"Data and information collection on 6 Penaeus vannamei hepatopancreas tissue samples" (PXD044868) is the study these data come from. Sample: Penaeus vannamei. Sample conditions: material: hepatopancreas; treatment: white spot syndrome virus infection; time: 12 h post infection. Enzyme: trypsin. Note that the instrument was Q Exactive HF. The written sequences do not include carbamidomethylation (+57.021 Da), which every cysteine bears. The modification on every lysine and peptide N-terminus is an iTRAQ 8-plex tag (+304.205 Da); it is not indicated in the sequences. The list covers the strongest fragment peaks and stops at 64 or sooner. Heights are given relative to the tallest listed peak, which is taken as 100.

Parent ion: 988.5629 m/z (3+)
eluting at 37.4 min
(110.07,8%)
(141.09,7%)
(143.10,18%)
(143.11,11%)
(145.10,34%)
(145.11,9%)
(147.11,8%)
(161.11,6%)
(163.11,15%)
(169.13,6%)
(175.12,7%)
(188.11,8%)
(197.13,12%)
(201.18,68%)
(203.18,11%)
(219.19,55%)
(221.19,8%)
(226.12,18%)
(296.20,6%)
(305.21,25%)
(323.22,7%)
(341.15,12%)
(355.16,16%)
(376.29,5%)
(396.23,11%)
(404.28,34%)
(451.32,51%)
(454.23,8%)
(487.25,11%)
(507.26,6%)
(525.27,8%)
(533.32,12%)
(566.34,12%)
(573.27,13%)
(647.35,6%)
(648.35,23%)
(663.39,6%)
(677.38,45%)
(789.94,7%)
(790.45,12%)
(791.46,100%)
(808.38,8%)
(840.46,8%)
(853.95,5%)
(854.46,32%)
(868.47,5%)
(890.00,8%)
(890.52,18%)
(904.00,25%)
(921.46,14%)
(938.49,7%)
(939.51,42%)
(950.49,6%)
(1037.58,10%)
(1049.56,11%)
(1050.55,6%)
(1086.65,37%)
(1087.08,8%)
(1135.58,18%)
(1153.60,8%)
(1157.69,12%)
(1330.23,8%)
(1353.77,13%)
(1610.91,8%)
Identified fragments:
169.13,internal-PV-CO
197.13,internal-PV
226.12,internal-PQ
296.20,internal-PVV
305.21,cleaved tag
341.15,internal-PQD
355.16,internal-PQE
376.29,a1
396.23,y4++
404.28,b1
451.32,y1
454.23,internal-PQEV
525.27,internal-PQEVA
533.32,b2
566.34,y2
648.35,b3
677.38,b6++
789.94,b8++
791.46,y4
808.38,b4
854.46,b9++
890.52,y5
904.00,b10++
921.46,b5
939.51,b11++
1037.58,b13++
1086.65,y7
1157.69,y8
1353.77,b6
1610.91,y12
Sequence: VEDCLKPQEVAPVVPQDK 0.99
Theoretical neutral mass: 2962.6566 Da; Error: +3.5 ppm; Matched intensity: 59%; Backbone bonds with an ion: 14 of 17; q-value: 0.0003; Organism: Penaeus vannamei; Stretches of unproven order: P7-Q8, P12-V13, P15-Q16